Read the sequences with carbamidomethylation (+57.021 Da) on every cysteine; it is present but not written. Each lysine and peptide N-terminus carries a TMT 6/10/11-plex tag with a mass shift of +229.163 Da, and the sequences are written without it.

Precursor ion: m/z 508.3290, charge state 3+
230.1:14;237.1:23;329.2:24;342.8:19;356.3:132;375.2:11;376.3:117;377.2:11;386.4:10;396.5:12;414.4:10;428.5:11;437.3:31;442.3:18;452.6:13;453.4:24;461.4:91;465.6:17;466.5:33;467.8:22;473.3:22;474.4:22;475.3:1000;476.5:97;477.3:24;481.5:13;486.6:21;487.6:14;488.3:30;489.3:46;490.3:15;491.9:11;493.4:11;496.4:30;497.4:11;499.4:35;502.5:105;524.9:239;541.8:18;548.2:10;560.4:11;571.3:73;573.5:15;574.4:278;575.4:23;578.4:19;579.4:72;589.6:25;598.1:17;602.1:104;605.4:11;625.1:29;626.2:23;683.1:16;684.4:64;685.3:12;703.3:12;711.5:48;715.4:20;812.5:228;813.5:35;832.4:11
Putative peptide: VIELQHVVK, probability 99%
Modified residues: only the fixed ones
Monoisotopic mass: 1521.9648 Da
Bonds covered: 7 of 8
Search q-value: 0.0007
Observed mass: 1521.965 Da
Peak identities:
- 329.2: b1+
- 356.3: y4++
- 376.3: y1+
- 377.2: y1+ isotope
- 475.3: y2+
- 476.5: y2+ isotope
- 502.5: prec-H2O+++
- 524.9: b7++
- 571.3: b3+
- 574.4: y3+
- 575.4: y3+ isotope
- 684.4: b4+
- 685.3: b4+ isotope
- 711.5: y4+
- 812.5: b5+
- 813.5: b5+ isotope

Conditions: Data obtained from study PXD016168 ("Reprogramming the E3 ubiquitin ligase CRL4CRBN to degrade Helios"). The specimen is from Homo sapiens. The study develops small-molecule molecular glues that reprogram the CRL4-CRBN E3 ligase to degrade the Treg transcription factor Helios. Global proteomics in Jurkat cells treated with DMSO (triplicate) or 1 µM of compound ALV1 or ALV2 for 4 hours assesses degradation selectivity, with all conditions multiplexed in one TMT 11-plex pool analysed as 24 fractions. Sample conditions: run type: fraction series; strain: Jurkat; material: cells; health: T-cell acute lymphoblastic leukemia cell line; time: 4 hours; tmt channels: vehicle (DMSO) x3, ALV1 1 µM, ALV2 1 µM; fraction: 6. Peptides were generated by digestion with trypsin. The instrument in this experiment was Orbitrap Fusion Lumos; ions were fragmented by CID. Fragment m/z values are accurate only to about 0.5.